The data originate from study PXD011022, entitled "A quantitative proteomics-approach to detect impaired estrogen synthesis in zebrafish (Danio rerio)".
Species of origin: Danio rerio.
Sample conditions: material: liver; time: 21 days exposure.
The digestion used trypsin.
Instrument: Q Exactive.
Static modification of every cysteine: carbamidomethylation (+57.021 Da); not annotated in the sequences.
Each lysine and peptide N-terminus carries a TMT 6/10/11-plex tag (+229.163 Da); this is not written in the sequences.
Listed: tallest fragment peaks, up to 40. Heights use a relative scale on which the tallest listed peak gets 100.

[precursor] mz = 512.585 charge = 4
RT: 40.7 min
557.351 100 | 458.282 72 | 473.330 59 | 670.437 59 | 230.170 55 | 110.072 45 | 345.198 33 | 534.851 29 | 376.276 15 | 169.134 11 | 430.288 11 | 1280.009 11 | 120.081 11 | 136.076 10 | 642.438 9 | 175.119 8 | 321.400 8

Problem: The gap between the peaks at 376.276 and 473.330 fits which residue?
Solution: gap=97.054; residue=proline (P); residue mass=97.053

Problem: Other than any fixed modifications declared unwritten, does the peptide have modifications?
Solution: None.

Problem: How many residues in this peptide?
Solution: Residues: 12.

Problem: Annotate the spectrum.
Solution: 110.072 (imm(H)) | 230.170 (tag ion) | 345.198 (b1) | 376.276 (y1) | 430.288 (a2) | 458.282 (b2) | 473.330 (y2) | 534.851 (y5 2+) | 557.351 (b3) | 642.438 (a4) | 670.437 (b4)

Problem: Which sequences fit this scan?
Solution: {"DLVLIPVHTKPK": "99%"}

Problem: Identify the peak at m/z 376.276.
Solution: The peak at m/z 376.276 belongs to y1, i.e. the last residue (K), charge 1+.

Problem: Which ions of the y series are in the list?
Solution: y1, y2 and y5.

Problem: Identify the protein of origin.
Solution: Deoxyribonuclease (dnase1l4.2, Q6P4U8), residues 129 to 140.